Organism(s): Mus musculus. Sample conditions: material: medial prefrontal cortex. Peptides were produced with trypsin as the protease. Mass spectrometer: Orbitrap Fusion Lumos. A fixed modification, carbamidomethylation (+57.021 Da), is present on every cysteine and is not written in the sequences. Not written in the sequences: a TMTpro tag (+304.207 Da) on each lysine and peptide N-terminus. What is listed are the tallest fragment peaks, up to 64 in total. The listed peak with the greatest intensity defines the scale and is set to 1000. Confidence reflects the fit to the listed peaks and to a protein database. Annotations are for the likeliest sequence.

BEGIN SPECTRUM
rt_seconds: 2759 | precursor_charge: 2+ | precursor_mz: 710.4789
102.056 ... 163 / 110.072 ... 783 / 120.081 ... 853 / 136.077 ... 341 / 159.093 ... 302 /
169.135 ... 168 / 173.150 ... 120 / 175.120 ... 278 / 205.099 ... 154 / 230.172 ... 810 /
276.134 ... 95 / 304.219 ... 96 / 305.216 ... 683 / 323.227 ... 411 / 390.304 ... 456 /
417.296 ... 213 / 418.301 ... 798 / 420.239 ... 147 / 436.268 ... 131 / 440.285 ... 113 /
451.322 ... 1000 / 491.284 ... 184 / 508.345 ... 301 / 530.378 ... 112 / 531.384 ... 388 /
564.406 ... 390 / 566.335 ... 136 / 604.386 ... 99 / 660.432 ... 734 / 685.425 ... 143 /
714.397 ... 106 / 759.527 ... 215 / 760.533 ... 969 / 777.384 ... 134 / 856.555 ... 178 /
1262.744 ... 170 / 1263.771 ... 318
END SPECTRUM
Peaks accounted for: 451.322: y1 +K, 564.406: y2 +L, 760.533: y4 +PV, 418.301: b1 +L, 531.384: b2 +L, 660.432: b3 +E, 856.555: b5 +PV, 390.304: a1, 102.056: E immonium, 305.216: cleaved tag
Plausible peptides:
- LLEPVLK - moderate
- IIEPVIK - very low
- ILEPVIK - very low